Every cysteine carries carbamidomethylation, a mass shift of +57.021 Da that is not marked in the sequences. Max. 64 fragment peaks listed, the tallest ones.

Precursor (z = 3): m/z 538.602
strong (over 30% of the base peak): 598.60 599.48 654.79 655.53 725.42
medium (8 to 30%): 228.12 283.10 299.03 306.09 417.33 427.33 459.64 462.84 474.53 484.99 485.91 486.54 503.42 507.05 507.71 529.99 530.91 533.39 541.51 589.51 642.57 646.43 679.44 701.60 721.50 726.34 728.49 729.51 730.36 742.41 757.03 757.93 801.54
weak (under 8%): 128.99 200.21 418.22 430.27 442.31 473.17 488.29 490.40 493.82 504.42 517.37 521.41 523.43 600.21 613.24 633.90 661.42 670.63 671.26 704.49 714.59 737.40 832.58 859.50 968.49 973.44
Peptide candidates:
* TGFINLDKPSNPSSH 99%
Chemical formula: C70H108N20O24
Calculated mass: 1612.7845 Da
Matched intensity: 42%
Cleavages seen: 9 of 14
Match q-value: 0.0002
Source protein: H/ACA ribonucleoprotein complex subunit DKC1 (DKC1, O60832)
Location: 89-103
Measured neutral mass: 1612.784 Da
Residues the ladder does not order: D7-K8, S10-N11, P12-H15
Assignments: b3 at 306.09, y4 at 427.33, y9²⁺ or b9-H2O²⁺ at 484.99, b9²⁺ at 493.82, b5 at 533.39, y10²⁺ at 541.51, y11-H2O²⁺ at 589.51, y11²⁺ at 598.60, b12-H2O²⁺ at 633.90, b6 at 646.43, y12²⁺ at 654.79, y7 at 725.42, y7+i at 726.34, y13²⁺ at 728.49, y14²⁺ at 757.03, y9 at 968.49

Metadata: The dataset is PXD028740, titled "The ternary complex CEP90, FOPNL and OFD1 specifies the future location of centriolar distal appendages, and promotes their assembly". The sample analysed here came from Homo sapiens. Enzyme used for proteolysis: trypsin. Acquisition: CID on Orbitrap Fusion. Fragments were measured at unit resolution, so match them within 0.5 m/z.